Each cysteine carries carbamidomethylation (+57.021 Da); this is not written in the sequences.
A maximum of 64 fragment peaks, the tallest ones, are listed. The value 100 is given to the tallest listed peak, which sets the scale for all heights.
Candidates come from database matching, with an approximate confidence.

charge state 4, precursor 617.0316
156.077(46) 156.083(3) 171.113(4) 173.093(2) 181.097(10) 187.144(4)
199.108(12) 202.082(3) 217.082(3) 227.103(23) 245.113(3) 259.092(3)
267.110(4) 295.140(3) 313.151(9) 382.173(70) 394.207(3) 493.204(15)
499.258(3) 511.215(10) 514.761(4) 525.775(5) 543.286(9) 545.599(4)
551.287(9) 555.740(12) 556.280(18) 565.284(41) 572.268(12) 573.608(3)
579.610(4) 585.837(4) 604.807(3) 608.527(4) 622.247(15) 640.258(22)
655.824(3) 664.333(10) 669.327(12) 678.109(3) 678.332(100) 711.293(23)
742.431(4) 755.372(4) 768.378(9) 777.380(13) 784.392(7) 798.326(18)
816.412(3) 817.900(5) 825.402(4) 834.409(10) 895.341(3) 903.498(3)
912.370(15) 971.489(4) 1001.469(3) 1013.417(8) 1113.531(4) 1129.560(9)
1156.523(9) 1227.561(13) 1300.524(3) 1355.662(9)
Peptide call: KAQEDSRGVGTPEPTNSAEEPEH
Chance of being right: 0.90
Modified residues: none
Precursor mass error: -5.2 ppm
Intensity explained: 81%
Neutral mass: 2464.097 Da
Identified fragments: 678.332 = b13++ | 382.173 = y3 | 156.077 = y1 | 565.284 = b11++ | 227.103 = int. PE | 711.293 = y6 | 640.258 = y5 | 556.280 = b11-H2O++ | 798.326 = y7 | 622.247 = y5-H2O | 493.204 = y4-H2O | 912.370 = y8 | 777.380 = b15++ | 572.268 = b5 | 669.327 = b13-H2O++ | 199.108 = int. TP | 555.740 = y10++ | 181.097 = int. TP-H2O | 511.215 = y4 | 834.409 = b16++ | 1129.560 = b11 | 768.378 = b15-H2O++ | 313.151 = int. PTN | 1355.662 = b13 | 1013.417 = y9 | 171.113 = int. TP-CO | 267.110 = y2-H2O | 825.402 = b16-H2O++ | 514.761 = b10++ | 971.489 = b9 | 259.092 = int. EE | 895.341 = y8-NH3 | 295.140 = int. PTN-H2O | 604.807 = b12-H2O++ | 202.082 = int. NS

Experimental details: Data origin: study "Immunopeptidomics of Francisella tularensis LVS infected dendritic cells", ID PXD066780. Protease digestion: not performed. The instrument in this experiment was Q Exactive.